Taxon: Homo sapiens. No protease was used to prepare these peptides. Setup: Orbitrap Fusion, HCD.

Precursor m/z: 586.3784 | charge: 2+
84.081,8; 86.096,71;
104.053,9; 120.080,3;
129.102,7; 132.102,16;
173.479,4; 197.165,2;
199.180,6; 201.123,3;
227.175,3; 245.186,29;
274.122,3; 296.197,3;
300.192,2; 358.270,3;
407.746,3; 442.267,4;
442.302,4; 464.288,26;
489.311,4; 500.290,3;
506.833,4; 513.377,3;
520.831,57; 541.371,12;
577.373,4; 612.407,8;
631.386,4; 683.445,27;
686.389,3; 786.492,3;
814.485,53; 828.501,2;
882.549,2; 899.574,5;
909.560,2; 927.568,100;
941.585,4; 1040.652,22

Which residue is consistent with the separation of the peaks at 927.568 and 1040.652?
Subtraction gives 113.084, which matches the residue mass of leucine or isoleucine (L/I) (113.084).

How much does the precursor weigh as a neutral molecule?
1170.742 Da = 2 × (m/z − 1.00728).

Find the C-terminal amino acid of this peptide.
L/I, leucine or isoleucine.

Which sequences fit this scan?
KLSLVAAMLLL, 99%

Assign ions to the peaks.
84.081	immonium K-NH3
86.096	immonium L/I
104.053	immonium M
132.102	y1+
201.123	LS internal
227.175	y2-H2O+
245.186	y2+
274.122	AAM internal
300.192	SLV internal
358.270	y3+
407.746	b8++
442.302	b4+
464.288	b9++
489.311	y4+
513.377	a5+
520.831	b10++
541.371	b5+
577.373	p-H2O++
612.407	b6+
631.386	y6+
683.445	b7+
786.492	a8+
814.485	b8+
899.574	a9+
909.560	b9-H2O+
927.568	b9+
1040.652	b10+

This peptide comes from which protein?
Endoplasmic reticulum chaperone BiP (HSPA5, P11021), residues 2 to 12.

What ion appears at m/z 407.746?
Identity of m/z 407.746: b8++ - the first 8 residues (KLSLVAAM), charge 2+.

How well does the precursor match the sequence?
Theoretical m/z = 586.3778, thus error = +1.1 ppm.